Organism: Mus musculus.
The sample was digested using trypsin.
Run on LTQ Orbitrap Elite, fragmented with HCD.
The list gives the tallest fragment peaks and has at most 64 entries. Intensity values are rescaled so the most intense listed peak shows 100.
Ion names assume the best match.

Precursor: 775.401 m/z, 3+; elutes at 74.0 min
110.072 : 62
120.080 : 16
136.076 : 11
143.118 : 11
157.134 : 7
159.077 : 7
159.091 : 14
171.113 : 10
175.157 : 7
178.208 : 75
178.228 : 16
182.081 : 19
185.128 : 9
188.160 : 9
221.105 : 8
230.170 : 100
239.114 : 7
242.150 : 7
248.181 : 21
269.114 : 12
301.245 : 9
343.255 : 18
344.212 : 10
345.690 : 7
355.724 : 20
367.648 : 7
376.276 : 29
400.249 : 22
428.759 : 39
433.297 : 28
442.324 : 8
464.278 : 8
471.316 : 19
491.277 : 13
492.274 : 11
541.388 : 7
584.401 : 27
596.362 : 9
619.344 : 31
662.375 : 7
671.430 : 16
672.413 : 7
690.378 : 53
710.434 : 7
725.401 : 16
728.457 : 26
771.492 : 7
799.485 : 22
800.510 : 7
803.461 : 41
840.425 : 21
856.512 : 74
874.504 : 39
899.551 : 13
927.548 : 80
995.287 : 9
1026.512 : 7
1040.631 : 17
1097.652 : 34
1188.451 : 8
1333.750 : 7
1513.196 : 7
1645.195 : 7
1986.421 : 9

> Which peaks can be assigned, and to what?
* 376.276 = y1 +K(tmt)
* 433.297 = y2 +G
* 596.362 = y3 +Y
* 725.401 = y4 +E
* 840.425 = y5 +D
* 1026.512 = y6 +W
* 344.212 = b1 +(tmt)-N
* 491.277 = b2 +F
* 619.344 = b3 +Q
* 690.378 = b4 +A
* 803.461 = b5 +L
* 874.504 = b6 +A
* 110.072 = immonium H
* 120.080 = immonium F
* 136.076 = immonium Y
* 159.091 = immonium W
* 230.170 = intact tag

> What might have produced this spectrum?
{"(tmt)-NFQALAHTWWDEYGK(tmt)": "very high"}

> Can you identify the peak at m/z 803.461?
The signal at m/z 803.461 is annotated b5: the first 5 residues (NFQAL), charge 1+.

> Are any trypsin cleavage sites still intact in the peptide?
No missed sites.